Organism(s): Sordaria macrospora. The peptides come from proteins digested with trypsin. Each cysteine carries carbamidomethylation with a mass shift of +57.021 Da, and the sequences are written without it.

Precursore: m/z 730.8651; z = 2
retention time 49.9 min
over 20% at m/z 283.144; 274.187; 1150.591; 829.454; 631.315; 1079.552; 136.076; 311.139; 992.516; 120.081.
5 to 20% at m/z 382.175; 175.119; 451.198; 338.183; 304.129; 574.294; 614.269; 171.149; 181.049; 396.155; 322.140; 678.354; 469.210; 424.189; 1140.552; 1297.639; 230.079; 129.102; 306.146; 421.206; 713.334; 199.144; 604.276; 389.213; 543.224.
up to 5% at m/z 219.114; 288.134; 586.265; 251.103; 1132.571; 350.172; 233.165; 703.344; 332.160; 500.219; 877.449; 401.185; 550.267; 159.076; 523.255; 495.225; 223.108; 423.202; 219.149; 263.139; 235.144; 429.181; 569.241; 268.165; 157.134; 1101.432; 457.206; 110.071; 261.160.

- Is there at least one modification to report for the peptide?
  No.

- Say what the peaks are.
  y1+ = 175.12, y2+ = 274.19, y3+ = 389.21, y5+ = 574.29, y6+ = 631.32, y8+ = 829.45, y9+ = 992.52, y10+ = 1079.55, y11+ = 1150.59, b2+ = 311.14, b3+ = 382.18, b4+ = 469.21, y11-H2O+ = 1132.57, b4-H2O+ = 451.20, b6-H2O+ = 713.33, a2+ = 283.14, int. AS = 159.08, int. VV-CO = 171.15, int. VV = 199.14, int. FA = 219.11, int. SY-CO = 223.11, int. YV-CO = 235.14, int. SY = 251.10, int. YV = 263.14, int. FAS-H2O = 288.13, int. ASY-H2O = 304.13, int. FAS = 306.15, int. ASY = 322.14, int. SYV-H2O = 332.16, int. SYV = 350.17, int. ASYV = 421.21, imm F = 120.08, imm Y = 136.08

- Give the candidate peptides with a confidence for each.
  YFASYVVGNADVR
Est. probability: 0.99